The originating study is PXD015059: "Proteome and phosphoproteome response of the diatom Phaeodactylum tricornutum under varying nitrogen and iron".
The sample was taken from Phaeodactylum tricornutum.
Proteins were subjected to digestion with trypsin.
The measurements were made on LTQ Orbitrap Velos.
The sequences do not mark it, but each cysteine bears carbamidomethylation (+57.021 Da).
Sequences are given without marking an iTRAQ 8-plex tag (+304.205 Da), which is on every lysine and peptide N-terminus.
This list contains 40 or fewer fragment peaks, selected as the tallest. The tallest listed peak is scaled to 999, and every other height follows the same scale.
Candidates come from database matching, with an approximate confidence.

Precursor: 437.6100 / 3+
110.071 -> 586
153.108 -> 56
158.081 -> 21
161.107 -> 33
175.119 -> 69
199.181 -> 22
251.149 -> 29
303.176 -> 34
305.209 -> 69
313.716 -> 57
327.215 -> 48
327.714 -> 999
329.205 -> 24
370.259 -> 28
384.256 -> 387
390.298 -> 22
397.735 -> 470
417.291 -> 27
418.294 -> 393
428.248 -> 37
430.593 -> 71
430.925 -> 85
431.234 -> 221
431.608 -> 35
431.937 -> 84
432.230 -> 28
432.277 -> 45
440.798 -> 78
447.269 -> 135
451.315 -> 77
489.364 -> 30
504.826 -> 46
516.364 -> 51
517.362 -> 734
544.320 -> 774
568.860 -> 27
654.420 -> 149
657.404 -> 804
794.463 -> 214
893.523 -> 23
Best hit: IVHLLQQR, probability 0.99
Intensity explained: 90%
Bond coverage: 7 of 7
Explained peaks: b3++ = 327.71, y5 = 657.40, y4 = 544.32, b2 = 517.36, imm. H = 110.07, y6++ = 397.74, b1 = 418.29, b4++ = 384.26, y3 = 431.23, y6 = 794.46, b3 = 654.42, y7++ = 447.27, parent-NH3+++ = 431.94, b5++ = 440.80, y1 = 175.12, cleaved tag = 305.21, b6++ = 504.83, parent-H2O+++ = 431.61, y2 = 303.18, a2 = 489.36, int. HL = 251.15, b7++ = 568.86, y5++ = 329.21, y7 = 893.52, a1 = 390.30